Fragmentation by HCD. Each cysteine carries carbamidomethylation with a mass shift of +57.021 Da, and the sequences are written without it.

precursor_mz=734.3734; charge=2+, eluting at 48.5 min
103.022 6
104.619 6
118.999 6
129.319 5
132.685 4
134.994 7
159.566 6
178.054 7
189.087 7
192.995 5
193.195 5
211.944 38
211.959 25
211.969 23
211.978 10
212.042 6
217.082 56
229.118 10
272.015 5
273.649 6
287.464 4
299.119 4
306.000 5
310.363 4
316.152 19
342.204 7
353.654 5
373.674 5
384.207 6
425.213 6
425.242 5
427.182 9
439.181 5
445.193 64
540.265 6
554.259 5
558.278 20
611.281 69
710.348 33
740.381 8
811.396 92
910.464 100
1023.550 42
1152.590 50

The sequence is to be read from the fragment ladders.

The 2+ precursor ion, m/z 734.3734, has neutral mass 1466.732 Da.

Reading the y ions from the C-terminus, with water plus a proton (19.018) as the start:
y? 425.213: +406.195 = residues left unassigned
y? 554.259: +129.046 = E
y? 611.281: +57.022 = G
y? 710.348: +99.067 = V
y? 811.396: +101.048 = T
y? 910.464: +99.068 = V
y? 1023.550: +113.086 = L/I
y? 1152.590: +129.040 = E
How far from the last y ion to MH+? 315.15 = residues left unassigned

Reading the b ions from the N-terminus, with a proton (1.007) as the start:
b2 217.082: +216.075 = a gap consistent with D + T, or E + S
b3 316.152: +99.070 = V
b4 445.193: +129.041 = E
b5 558.278: +113.085 = L/I

Result: <gap 216.075>VELVTVGE<gap 406.195>, incomplete where a mass is shown. Read L as L or I.

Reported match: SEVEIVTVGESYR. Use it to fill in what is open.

Gap 216.075 -> SE (216.075)
Gap 406.195 -> SYR (406.196)
Its calculated mass is 1466.725 Da, and the precursor gives 1466.732.

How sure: near certain
Peak annotations: a2 at 189.087 | b2 at 217.082 | internal EV at 229.118 | b3 at 316.152 | internal VEI at 342.204 | y3 at 425.213 | b4-H2O at 427.182 | b4 at 445.193 | b5-H2O at 540.265 | y4 at 554.259 | b5 at 558.278 | y5 at 611.281 | y6 at 710.348 | b7-H2O at 740.381 | y7 at 811.396 | y8 at 910.464 | y9 at 1023.550 | y10 at 1152.590